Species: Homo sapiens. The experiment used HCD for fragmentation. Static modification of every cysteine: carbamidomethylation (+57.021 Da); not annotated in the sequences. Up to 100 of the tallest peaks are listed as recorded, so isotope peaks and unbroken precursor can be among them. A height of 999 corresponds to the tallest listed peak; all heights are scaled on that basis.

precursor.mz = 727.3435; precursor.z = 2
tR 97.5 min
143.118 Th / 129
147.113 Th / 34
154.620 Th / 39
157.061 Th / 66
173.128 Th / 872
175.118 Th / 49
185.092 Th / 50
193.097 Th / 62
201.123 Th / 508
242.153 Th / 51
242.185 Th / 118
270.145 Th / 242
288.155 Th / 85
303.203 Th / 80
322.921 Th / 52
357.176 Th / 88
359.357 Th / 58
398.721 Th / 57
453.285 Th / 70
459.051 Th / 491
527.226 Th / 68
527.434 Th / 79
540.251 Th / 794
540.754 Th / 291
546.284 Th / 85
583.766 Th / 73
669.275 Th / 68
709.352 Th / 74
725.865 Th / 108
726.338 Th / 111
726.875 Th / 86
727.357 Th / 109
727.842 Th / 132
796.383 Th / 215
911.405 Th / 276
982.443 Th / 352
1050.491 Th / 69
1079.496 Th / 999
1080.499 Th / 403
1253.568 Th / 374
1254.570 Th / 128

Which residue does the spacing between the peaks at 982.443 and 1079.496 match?
A residue mass of 97.053, that of proline (P), matches the observed gap of 97.053.

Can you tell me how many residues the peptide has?
14 residues long.

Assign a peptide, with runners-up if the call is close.
#1 SLSSPADSYNEGVK (confidence 99%)

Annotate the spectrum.
147.113: y1 +K
303.203: y3 +GV
546.284: y5 +NE
709.352: y6 +Y
796.383: y7 +S
911.405: y8 +D
982.443: y9 +A
1079.496: y10 +P
540.251: y10²⁺
583.766: y11²⁺ +S
1253.568: y12 +S
201.123: b2 +SL
288.155: b3 +S
270.145: b3-H2O
357.176: b4-H2O
173.128: a2
185.092: int SP
540.754: y10²⁺ iso1
1080.499: y10 iso1
1254.570: y12 iso1

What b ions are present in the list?
b2 and b3.

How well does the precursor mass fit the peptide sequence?
We calculate m/z 727.3439, so the error is -0.6 ppm.

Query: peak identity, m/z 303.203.
Ion y3 is the peak at m/z 303.203: the last 3 residues (GVK), charge 1+.